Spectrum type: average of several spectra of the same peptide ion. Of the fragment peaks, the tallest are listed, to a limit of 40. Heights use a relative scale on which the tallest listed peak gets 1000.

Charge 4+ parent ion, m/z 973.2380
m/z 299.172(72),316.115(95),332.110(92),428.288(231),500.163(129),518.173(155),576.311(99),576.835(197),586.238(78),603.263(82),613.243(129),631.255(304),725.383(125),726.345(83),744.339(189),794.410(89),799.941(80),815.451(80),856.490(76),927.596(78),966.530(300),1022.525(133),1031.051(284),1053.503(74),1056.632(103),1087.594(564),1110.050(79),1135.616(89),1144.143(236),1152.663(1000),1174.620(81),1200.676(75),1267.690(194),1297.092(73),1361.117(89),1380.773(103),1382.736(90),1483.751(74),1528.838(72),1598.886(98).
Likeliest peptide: AGETFGEEKEAIFEGHIM(ox)LLEDEELEQEIIALIK
Confidence: toss-up, 60%
Alternatives: none of these (toss-up, 40%)
Identified fragments: 927.596 = y8 | 1056.632 = y9 | 1053.503 = b19++ | 1110.050 = b20++ | 1361.117 = b24++ | 576.835 = y10-NH3++ | 316.115 = int. GEE

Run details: Sample from Escherichia coli. Precursor fragmentation: HCD.